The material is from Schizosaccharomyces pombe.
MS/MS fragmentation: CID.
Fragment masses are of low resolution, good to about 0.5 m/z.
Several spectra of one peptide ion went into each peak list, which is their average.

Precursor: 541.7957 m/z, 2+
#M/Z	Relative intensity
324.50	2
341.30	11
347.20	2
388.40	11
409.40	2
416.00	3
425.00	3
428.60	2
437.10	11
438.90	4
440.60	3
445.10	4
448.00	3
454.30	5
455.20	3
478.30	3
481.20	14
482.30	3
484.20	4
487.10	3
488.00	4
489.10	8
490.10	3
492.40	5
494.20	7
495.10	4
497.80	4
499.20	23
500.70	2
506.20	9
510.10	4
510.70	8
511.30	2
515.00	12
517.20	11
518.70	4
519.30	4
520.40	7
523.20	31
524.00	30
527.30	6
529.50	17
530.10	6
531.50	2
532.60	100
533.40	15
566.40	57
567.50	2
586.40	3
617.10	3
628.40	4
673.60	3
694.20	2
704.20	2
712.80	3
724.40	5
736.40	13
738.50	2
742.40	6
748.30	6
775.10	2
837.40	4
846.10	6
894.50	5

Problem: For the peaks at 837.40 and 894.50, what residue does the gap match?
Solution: A residue mass of 57.02, that of glycine (G), matches the observed gap of 57.10.

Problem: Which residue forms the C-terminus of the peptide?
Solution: Lysine, K.

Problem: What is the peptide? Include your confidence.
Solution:
  STGTGIPQPPK [99%]

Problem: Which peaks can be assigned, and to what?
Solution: 341.30: y(3), 347.20: b(4), 499.20: b(6)-H2O, 517.20: b(6), 532.60: p-H2O 2+, 566.40: y(5), 567.50: y(5) isotope, 724.40: b(8)-H2O, 736.40: y(7), 742.40: b(8), 837.40: y(8), 894.50: y(9)